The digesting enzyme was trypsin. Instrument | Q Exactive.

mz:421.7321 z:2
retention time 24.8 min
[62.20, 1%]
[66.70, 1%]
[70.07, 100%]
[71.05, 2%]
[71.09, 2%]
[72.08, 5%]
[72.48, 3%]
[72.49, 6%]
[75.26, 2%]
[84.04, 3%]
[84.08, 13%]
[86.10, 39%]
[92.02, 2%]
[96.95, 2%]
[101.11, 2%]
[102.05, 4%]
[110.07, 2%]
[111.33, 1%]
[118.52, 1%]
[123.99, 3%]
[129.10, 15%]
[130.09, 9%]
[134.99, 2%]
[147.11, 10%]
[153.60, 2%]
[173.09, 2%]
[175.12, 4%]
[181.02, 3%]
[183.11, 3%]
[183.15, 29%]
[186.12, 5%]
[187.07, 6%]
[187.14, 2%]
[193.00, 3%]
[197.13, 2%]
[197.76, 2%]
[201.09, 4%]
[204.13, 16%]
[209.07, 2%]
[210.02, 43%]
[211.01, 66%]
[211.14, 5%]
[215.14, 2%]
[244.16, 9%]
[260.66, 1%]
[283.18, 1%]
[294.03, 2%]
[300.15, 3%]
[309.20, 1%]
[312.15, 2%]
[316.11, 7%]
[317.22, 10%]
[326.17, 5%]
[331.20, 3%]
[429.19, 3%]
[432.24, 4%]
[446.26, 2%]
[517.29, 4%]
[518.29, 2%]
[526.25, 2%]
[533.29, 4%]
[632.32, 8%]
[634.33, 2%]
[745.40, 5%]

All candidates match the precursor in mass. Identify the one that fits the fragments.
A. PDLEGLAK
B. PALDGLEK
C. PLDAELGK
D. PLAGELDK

PLDAELGK (C). Ion types: b and y; matched: 4 for A, 3 for B, 10 for C and 4 for D.

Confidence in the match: 0.99
Peak labels:
ion	m/z
imm P	70.07
imm E-H2O	84.04
imm K-NH3	84.08
imm L/I	86.10
imm K	101.11
imm E	102.05
y1-H2O	129.10
y1-NH3	130.09
y1	147.11
int(AE-CO)	173.09
a2	183.15
y2-H2O	186.12
int(DA)	187.07
int(AE)	201.09
y2	204.13
b2	211.14
int(LDA)	300.15
int(DAE)	316.11
y3	317.22
b3	326.17
int(LDAE)	429.19
y4	446.26
y5	517.29
b5	526.25
y6	632.32
y7	745.40